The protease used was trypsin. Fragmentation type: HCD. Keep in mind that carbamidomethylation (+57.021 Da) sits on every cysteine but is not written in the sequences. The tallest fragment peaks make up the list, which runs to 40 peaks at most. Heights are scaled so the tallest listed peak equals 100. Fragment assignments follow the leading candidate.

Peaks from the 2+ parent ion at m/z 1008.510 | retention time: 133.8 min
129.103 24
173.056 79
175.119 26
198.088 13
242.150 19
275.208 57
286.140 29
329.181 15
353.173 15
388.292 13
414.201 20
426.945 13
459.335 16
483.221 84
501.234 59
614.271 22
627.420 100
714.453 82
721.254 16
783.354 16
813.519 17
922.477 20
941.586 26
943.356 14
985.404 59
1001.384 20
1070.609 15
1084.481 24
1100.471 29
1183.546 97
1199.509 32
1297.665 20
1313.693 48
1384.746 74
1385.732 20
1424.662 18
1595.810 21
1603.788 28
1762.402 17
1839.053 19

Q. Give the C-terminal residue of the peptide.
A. Lysine, symbol K.

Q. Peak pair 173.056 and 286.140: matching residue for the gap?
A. With a residue mass of 113.084, leucine or isoleucine (L/I) matches the gap of 113.084.

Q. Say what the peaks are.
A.
275.208 → y2 +KK
388.292 → y3 +I
459.335 → y4 +A
627.420 → y6 +PA
714.453 → y7 +S
813.519 → y8 +V
941.586 → y9 +Q
1070.609 → y10 +E
1313.693 → y12 +DQ
1384.746 → y13 +A
922.477 → y17^2
173.056 → b1 +(carb)-E
286.140 → b2 +L
414.201 → b3 +Q
501.234 → b4 +S
129.103 → y1-H2O
483.221 → b4-H2O
614.271 → b5-H2O
242.150 → internal LQ
329.181 → internal LQS

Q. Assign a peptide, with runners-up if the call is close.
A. (carb)-ELQSMADQEQVSPAAIKK
Confidence in the match: 0.99

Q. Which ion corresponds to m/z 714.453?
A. m/z 714.453 is assigned as y7, that is, the last 7 residues (SPAAIKK), charge 1+.

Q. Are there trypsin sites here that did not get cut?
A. 1; cleavage was missed after K17.